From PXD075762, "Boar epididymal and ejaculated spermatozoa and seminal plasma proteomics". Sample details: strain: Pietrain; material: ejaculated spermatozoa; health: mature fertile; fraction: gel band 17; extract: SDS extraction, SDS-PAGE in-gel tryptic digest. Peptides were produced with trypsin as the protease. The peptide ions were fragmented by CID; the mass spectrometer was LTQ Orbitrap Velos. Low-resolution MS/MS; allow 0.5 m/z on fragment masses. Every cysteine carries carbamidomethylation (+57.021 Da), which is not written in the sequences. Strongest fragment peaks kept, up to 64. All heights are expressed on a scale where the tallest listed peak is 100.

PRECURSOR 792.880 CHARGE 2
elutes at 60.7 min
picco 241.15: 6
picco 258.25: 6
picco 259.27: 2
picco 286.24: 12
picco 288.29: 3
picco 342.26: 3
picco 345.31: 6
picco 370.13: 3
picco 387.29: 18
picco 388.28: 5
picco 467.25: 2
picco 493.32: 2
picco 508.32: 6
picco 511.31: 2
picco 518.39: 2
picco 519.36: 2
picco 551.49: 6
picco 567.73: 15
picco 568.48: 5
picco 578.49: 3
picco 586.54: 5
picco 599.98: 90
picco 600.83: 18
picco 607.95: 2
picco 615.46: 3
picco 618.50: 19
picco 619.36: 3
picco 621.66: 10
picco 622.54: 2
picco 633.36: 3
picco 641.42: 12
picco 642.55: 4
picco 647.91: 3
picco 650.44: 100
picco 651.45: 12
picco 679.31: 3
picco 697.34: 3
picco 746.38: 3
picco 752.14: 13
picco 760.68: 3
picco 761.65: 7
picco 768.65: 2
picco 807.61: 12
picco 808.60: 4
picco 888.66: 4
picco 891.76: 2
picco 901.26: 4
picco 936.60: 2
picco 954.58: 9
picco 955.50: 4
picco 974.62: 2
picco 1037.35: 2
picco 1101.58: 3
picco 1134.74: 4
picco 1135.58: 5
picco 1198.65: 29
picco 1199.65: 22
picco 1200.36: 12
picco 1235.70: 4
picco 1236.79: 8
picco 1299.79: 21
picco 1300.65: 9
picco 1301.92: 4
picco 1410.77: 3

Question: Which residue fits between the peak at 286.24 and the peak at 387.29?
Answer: That is a gap of 101.05, so it matches threonine (T) (residue mass 101.05).

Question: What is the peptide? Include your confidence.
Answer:
#1 WVTPM[+15.9949]M[+15.9949]GELYGLR, probability 0.99

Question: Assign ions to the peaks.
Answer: a2 at 258.25, b2 at 286.24, y2 at 288.29, y3 at 345.31, b3 at 387.29, b3 M+1 at 388.28, y4 at 508.32, y9^2+ at 551.49, y10^2+ at 599.98, y11-H2O^2+ at 641.42, y11^2+ at 650.44, y7 at 807.61, y7 M+1 at 808.60, y8 at 954.58, y8 M+1 at 955.50, y9 at 1101.58, y10 at 1198.65, y10 M+1 at 1199.65, y11 at 1299.79, y11 M+1 at 1300.65, b12 at 1410.77

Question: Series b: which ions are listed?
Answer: b2, b3 and b12.

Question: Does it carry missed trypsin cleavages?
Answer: It has none.

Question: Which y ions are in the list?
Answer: y2, y3, y4, y7, y8, y9, y10 and y11.